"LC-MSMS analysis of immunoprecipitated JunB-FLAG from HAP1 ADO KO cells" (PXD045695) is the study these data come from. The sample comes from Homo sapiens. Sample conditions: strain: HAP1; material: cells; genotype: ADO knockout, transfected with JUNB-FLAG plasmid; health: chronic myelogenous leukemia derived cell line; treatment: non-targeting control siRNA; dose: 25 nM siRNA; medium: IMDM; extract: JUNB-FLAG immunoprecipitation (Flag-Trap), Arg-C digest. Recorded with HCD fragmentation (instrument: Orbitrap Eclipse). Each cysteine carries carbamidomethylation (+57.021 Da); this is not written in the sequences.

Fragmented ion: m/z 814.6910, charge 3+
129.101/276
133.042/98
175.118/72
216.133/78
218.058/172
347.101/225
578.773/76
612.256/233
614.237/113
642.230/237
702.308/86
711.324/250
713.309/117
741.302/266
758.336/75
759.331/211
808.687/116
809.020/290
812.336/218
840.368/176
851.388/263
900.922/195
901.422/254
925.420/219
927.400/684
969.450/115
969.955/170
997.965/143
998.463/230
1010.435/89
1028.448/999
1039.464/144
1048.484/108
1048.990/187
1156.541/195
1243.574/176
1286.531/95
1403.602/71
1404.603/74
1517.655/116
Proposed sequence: CGETGHVAINCSKTSEVNCYR
Confidence: 0.99
Calculated mass: 2441.0522 Da
Matched intensity: 97%
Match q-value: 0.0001
Protein match: CCHC-type zinc finger nucleic acid binding protein (CNBP, P62633)
Protein positions: 140-160
Taxon: Homo sapiens
Neutral mass: 2441.051 Da
Annotation:
133.04  a1
175.12  y1
216.13  int. SK
218.06  b2
347.10  b3
578.77  y9++
612.26  y4
614.24  a6
642.23  b6
702.31  y11++
711.32  y5
713.31  a7
741.30  b7
758.34  b14++
759.33  y12++
808.69  parent-H2O+++
809.02  parent-NH3+++
812.34  b8
840.37  y6
851.39  y14++
900.92  y15++
901.42  y15++ isotope
925.42  b9
927.40  y7
969.45  y16++
969.96  y16++ isotope
997.97  y17++
998.46  y17++ isotope
1010.44  y8-H2O
1028.45  y8
1039.46  b10
1048.48  y18++
1048.99  y18++ isotope
1156.54  y9
1243.57  y10
1286.53  b12
1403.60  y11
1404.60  y11 isotope
1517.66  y12